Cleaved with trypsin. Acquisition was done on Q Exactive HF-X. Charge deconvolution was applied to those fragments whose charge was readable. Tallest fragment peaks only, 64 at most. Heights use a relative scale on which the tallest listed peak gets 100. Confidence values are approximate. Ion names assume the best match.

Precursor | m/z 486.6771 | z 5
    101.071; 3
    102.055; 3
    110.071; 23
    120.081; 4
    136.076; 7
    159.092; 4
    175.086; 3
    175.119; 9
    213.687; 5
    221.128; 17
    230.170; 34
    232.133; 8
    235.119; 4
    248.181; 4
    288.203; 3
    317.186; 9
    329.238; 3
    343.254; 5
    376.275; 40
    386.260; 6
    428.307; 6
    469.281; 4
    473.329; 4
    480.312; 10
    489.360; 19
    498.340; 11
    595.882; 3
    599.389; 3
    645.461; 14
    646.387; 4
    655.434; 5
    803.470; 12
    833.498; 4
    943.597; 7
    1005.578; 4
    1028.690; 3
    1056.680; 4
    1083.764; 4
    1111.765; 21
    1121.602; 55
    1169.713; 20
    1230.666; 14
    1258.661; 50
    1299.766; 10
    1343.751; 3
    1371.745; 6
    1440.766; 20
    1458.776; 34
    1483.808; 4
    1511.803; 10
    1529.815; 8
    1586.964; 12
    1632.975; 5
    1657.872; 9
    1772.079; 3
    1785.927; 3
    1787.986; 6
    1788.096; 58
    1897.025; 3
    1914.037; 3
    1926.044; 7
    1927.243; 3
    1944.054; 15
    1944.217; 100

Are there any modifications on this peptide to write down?
Yes, it has a TMT 6/10/11-plex tag on the N-terminus, a TMT 6/10/11-plex tag on K2, carbamidomethylation on C3 and a TMT 6/10/11-plex tag on K16.

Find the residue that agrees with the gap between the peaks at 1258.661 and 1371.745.
The match is leucine or isoleucine (L/I): gap 113.084, residue mass 113.084.

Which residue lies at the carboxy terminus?
That is lysine (K).

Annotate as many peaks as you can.
376.275 [y1 +K[+229.1629]], 489.360 [y2 +L], 1785.927 [y14], 1121.602 [b6], 1258.661 [b7 +H], 1371.745 [b8 +I], 1458.776 [b9 +S], 1529.815 [b10 +A], 1657.872 [b12 +AG], 1440.766 [b9-H2O], 1511.803 [b10-H2O], 1230.666 [a7], 1343.751 [a8], 110.071 [imm H], 159.092 [imm W], 230.170 [intact tag]

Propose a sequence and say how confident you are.
[+229.1629]-GK[+229.1629]C[+57.0215]TTDHISAAGPWLK[+229.1629] (99%)